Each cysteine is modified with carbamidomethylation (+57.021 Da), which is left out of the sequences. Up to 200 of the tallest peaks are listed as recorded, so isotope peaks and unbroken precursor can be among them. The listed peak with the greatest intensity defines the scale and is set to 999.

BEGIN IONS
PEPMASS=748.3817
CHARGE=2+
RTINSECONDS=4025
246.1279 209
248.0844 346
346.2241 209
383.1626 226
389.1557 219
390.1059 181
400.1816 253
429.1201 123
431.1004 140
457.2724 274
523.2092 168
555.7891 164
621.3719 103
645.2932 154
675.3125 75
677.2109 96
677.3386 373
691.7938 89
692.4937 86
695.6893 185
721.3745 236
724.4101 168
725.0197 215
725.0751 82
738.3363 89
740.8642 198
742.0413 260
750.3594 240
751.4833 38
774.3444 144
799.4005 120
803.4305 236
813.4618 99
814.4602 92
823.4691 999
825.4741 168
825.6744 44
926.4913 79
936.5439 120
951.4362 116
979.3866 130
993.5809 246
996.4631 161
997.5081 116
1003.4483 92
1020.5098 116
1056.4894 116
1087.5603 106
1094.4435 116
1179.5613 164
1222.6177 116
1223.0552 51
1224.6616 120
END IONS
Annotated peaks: 621.3719 = y_5, 823.4691 = y_7, 936.5439 = y_8, 993.5809 = y_9, 389.1557 = b_3, 774.3444 = b_7, 246.1279 = a_2, 390.1059 = CDN internal, 400.1816 = DNGI internal
Match: LCDNGITTYIIGR - 0.99
Mods: only the fixed ones; Molecular formula: C64H106N18O21S; Theoretical neutral mass: 1494.7501 Da; Error: -0.8 ppm; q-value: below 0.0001; Precursor neutral mass: 1494.749 Da

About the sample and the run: Taxonomy: Flavobacterium johnsoniae. Conditions of this sample: medium: CYE medium. enzyme=trypsin. Instrument for these spectra: timsTOF Pro.